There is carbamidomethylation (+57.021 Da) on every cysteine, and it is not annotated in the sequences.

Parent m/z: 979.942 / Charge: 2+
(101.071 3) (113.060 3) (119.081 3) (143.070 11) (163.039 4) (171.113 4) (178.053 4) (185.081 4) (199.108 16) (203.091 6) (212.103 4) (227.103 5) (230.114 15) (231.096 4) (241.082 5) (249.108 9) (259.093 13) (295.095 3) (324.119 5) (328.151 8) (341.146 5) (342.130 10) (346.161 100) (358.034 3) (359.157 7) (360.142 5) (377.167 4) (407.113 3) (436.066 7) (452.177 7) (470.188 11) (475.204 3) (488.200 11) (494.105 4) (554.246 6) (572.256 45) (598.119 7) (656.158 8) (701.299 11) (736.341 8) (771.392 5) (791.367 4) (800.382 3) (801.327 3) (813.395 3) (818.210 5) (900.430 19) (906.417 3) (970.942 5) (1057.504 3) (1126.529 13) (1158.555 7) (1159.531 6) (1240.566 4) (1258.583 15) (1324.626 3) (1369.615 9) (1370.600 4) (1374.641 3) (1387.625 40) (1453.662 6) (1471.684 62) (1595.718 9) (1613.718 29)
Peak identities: y(2) at 249.108 | y(3) at 346.161 | y(4) at 475.204 | y(5) at 572.256 | y(6) at 701.299 | y(9) at 1057.504 | y(10) at 1158.555 | y(12) at 1374.641 | y(13) at 1471.684 | y(13)++ at 736.341 | b(2) at 259.093 | b(3) at 360.142 | b(4) at 488.200 | b(7) at 801.327 | b(11) at 1258.583 | b(12) at 1387.625 | b(14) at 1613.718 | b(16)++ at 906.417 | y(3)-H2O at 328.151 | y(5)-H2O at 554.246 | y(13)-H2O at 1453.662 | y(14)-H2O++ at 791.367 | b(2)-H2O at 241.082 | b(3)-H2O at 342.130 | b(4)-H2O at 470.188 | b(11)-H2O at 1240.566 | b(12)-H2O at 1369.615 | b(12)-NH3 at 1370.600 | b(14)-H2O at 1595.718 | a(2) at 231.096 | precursor-H2O++ at 970.942 | int PT-CO at 171.113 | int PT at 199.108 | int TQ-H2O at 212.103 | int EP at 227.103 | int TQ at 230.114 | int ETQ-H2O at 341.146 | int ETQ at 359.157 | immonium Q at 101.071
Best match: EETQPSETKEVEPEPTE
Estimated confidence: 0.99
Formula: C81H127N19O37; Explained intensity: 78%; Bonds covered: 12 of 16; Precursor neutral mass: 1957.869 Da

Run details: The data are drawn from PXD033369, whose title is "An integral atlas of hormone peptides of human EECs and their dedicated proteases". The biological source of the sample is Homo sapiens. Recorded for this sample: genotype: CPE knockout. Undigested sample; no protease applied. MS instrument: Orbitrap Exploris 480.